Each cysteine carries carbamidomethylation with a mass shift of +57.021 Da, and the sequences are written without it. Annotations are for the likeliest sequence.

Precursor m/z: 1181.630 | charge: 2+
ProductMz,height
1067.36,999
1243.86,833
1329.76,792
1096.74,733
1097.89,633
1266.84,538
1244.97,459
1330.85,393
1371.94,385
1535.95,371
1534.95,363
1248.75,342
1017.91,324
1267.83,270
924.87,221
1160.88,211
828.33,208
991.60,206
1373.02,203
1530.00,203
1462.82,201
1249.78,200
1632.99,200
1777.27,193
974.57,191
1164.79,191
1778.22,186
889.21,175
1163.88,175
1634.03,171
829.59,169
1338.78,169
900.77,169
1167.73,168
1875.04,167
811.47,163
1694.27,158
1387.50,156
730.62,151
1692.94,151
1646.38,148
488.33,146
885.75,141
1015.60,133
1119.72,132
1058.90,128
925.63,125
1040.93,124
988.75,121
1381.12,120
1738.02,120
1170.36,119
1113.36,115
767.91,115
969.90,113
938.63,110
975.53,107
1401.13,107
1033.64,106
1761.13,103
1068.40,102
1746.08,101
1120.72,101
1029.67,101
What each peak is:
y4 488.33
y6 730.62
y7 829.59
y8 900.77
y10 1096.74
y11 1243.86
y12 1371.94
y13 1534.95
y15 1777.27
y15 2+ 889.21
y16 2+ 924.87
y17 2+ 1017.91
y18 2+ 1067.36
b7 828.33
b8 991.60
b9 1119.72
b10 1266.84
b12 1462.82
b14 1632.99
b15 1746.08
b16 1875.04
b7-NH3 811.47
b8-NH3 974.57
b10-H2O 1248.75
b8-NH3 M+1 975.53
y10 M+1 1097.89
b9 M+1 1120.72
y11 M+1 1244.97
b10-H2O M+1 1249.78
b10 M+1 1267.83
y12 M+1 1373.02
y13 M+1 1535.95
b14 M+1 1634.03
y15 M+1 1778.22
Call: NDVWANQYKFPVAVIEEVLK, probability 99%
Modifications: none; Intensity explained: 67%; Backbone bonds with an ion: 13 of 19; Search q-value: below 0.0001; Protein: NADH-dependent flavin oxidoreductase (NWMN_0826, A0A0H3KBS1); Protein positions: 193-212; Protein's organism: Staphylococcus aureus; Observed mass: 2361.245 Da

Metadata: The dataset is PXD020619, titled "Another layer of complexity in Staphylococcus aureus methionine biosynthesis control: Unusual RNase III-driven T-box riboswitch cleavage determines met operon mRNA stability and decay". Biological source: Staphylococcus aureus subsp. aureus str. Newman. Experimental condition: strain: Newman; material: cells; medium: chemically defined medium without methionine; treatment: methionine addition after methionine deprivation; dose: 10 mM methionine; time: 240 min after methionine addition; method: Orbitrap Elite, label-free. Enzyme used for proteolysis: trypsin. Fragmented by CID. Fragments were measured at unit resolution, so match them within 0.5 m/z.